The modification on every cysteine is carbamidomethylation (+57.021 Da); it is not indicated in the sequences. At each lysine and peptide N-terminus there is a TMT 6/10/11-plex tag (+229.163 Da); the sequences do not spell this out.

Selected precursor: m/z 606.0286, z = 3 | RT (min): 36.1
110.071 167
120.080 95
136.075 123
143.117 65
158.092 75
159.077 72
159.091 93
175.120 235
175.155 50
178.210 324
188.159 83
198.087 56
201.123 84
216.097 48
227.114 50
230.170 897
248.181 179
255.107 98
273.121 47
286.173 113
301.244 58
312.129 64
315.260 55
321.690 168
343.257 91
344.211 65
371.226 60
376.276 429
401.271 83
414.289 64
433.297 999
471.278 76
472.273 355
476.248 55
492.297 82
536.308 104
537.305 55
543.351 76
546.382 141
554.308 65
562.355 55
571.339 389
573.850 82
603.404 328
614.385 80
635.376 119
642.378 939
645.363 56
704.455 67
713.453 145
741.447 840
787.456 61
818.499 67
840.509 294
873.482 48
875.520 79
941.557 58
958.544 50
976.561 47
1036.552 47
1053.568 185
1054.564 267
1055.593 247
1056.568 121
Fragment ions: y1 +K 376.276 | y2 +G 433.297 | y3 +I 546.382 | y4 +G 603.404 | y5 +T 704.455 | y7 +GG 818.499 | y8 +G 875.520 | y9 +T 976.561 | b1 +N 344.211 | b2 +Q 472.273 | b3 +V 571.339 | b4 +A 642.378 | b5 +V 741.447 | b6 +V 840.509 | b7 +T 941.557 | b9 +GG 1055.593 | y9-H2O 958.544 | b3-NH3 554.308 | a3 543.351 | a4 614.385 | a5 713.453 | int(TG) 159.077 | int(TGG-H2O) 198.087 | int(VT) 201.123 | int(TGG) 216.097 | int(TGGG) 273.121 | whole tag 230.170
Assignment: NQVAVVTGGGTGIGK (0.99)
Formula: C73[13C]8H140N20[15N]2O24
Matched intensity: 65%
Source protein: Peroxisomal trans-2-enoyl-CoA reductase (Pecr, Q99MZ7)
Position in protein: 18-32
Precursor neutral mass: 1815.064 Da
Stretches of unproven order: none

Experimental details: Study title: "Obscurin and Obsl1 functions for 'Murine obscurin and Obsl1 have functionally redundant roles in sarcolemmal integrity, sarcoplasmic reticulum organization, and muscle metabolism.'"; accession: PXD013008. Taxon: Mus musculus. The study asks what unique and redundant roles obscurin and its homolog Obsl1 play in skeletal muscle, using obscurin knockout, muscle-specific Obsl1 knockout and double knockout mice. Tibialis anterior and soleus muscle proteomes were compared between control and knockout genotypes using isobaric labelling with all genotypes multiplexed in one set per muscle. Conditions of this sample: run type: fraction series; material: soleus muscle. Protease: trypsin. Setup: LTQ Orbitrap Elite, HCD.